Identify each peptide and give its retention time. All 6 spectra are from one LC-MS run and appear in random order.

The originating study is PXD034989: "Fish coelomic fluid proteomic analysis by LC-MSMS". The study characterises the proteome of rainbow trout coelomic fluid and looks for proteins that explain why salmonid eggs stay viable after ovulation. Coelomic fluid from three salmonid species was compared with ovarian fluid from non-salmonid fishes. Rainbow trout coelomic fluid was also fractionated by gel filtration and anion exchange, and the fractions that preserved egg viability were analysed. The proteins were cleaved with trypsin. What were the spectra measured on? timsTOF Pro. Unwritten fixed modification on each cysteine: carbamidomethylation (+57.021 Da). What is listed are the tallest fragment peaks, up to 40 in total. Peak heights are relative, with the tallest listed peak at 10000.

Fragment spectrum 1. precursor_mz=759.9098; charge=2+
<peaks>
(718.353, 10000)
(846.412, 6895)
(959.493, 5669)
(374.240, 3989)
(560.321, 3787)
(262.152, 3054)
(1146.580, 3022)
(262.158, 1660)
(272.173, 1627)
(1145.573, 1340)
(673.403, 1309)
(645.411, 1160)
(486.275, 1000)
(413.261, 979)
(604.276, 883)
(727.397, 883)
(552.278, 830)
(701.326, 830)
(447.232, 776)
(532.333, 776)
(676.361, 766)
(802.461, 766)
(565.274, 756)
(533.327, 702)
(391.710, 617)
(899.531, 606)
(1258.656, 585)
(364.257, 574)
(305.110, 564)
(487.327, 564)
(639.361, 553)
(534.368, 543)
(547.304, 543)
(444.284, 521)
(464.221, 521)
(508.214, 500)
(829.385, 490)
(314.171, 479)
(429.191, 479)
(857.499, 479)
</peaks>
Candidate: FLLWLQPLMDSR - 99%
Peak identities: y2 = 262.15, b3 = 374.24, y4 = 508.21, b4 = 560.32, y5-NH3 = 604.28, a5 = 645.41, b5 = 673.40, y6-NH3 = 701.33, y6 = 718.35, y7-NH3 = 829.39, y7 = 846.41, y8 = 959.49, y9 = 1145.57, y10 = 1258.66
RT (min): 95.3

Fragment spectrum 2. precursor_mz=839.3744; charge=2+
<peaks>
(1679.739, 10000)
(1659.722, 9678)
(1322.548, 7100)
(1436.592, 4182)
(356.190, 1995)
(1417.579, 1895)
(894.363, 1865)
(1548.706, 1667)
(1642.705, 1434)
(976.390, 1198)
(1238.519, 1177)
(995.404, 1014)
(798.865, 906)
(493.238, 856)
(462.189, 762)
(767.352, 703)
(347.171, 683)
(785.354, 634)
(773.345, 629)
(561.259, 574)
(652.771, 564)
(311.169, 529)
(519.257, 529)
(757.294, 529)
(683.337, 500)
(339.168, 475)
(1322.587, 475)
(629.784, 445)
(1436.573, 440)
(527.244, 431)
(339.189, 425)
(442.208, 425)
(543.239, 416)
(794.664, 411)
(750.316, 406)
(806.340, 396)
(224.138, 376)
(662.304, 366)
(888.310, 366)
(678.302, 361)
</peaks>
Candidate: QLNPTETGEM(ox)VDGDR - 99%
Peak identities: b2-H2O = 224.14, b3-NH3 = 339.17, y3 = 347.17, b3 = 356.19, y4 = 462.19, y5 = 561.26, y12-H2O++ = 652.77, b6 = 683.34, b7-NH3 = 767.35, y8 = 894.36, y9 = 995.40, y12 = 1322.55, y13 = 1436.59
RT (min): 28.8

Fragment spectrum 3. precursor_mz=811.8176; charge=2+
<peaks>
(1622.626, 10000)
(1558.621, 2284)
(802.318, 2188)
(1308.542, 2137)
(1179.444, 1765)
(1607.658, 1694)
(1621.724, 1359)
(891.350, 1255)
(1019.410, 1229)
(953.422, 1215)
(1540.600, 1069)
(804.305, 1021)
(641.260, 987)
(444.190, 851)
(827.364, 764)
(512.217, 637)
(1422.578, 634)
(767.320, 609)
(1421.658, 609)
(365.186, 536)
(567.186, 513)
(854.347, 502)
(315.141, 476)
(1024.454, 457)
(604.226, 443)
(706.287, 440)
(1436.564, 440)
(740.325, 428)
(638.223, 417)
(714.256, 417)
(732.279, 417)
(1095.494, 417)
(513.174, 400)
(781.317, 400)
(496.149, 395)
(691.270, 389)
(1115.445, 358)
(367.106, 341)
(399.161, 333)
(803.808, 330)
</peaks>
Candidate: WGAECQSYEM(ox)SMK - 90% or WGAECQSYEMSM(ox)K - 5%
Peak identities for the leading candidate: b3 = 315.14, y3 = 365.19, b4 = 444.19, y4 = 512.22, b5 = 604.23, y5 = 641.26, b6-H2O = 714.26, b6 = 732.28, y6-CH4SO = 740.33, y7 = 891.35, y8 = 1019.41, y9-CH4SO = 1115.45, y9 = 1179.44, y12 = 1436.56, precursor = 1622.63
RT (min): 34.2

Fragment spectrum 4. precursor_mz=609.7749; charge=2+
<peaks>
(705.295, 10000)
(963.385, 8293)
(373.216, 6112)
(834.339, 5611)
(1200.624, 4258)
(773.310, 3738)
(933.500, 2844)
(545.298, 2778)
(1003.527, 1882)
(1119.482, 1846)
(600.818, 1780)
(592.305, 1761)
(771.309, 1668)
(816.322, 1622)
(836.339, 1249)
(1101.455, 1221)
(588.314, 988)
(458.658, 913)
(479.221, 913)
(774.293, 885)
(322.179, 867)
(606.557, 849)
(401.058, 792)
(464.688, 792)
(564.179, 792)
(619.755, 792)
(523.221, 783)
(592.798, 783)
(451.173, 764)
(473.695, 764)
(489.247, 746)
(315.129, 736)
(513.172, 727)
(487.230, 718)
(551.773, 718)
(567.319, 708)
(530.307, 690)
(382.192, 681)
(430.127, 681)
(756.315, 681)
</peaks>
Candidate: VGVEEGCDPTR - 99%
Peak identities: y3 = 373.22, y9-NH3++ = 523.22, y6 = 705.30, y7-H2O = 816.32, y7 = 834.34, y8 = 963.39, y10-H2O = 1101.46, y10 = 1119.48
RT (min): 17.6

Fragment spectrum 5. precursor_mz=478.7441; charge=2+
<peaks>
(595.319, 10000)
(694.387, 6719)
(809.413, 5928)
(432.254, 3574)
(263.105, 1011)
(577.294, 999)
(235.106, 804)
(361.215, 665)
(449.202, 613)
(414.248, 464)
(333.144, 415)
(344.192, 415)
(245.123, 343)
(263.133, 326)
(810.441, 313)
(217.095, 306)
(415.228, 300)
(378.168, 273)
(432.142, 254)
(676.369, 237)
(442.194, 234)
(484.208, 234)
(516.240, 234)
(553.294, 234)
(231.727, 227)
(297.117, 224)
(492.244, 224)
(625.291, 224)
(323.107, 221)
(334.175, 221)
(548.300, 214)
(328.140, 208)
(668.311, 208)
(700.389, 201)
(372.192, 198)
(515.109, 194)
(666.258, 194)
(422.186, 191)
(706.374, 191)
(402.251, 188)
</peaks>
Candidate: FDVYAVSR - 99%
Peak identities: a2 = 235.11, y2-NH3 = 245.12, b2 = 263.11, a3 = 334.18, y3-NH3 = 344.19, y3 = 361.22, internal DVY = 378.17, y4-H2O = 414.25, y4-NH3 = 415.23, y4 = 432.25, internal DVYA = 449.20, y5 = 595.32, y6-H2O = 676.37, y6 = 694.39, y7 = 809.41
RT (min): 40.1

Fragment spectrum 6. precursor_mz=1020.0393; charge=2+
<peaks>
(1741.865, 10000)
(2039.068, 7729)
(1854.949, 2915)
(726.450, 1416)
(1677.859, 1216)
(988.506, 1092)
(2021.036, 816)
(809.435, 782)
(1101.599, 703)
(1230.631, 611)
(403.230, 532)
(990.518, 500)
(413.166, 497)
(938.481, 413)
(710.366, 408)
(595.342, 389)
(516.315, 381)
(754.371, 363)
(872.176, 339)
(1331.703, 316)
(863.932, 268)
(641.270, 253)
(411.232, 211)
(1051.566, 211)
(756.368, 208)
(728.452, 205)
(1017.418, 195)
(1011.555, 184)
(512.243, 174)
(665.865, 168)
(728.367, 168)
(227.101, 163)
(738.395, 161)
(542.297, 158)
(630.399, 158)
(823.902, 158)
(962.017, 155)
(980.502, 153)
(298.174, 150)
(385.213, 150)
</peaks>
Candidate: AILPEADVELDM(ox)PLIEVR - 99%
Peak identities: internal PE = 227.10, y3-H2O = 385.21, y3 = 403.23, internal PEAD = 413.17, y4 = 516.32, y9-H2O++ = 542.30, b6 = 595.34, b7 = 710.37, y6 = 726.45, b8 = 809.44, b9 = 938.48, y8 = 988.51, b10 = 1051.57, y9 = 1101.60, y10 = 1230.63, y15-CH4SO = 1677.86, y15 = 1741.87, y16 = 1854.95, precursor = 2039.07
RT (min): 85.3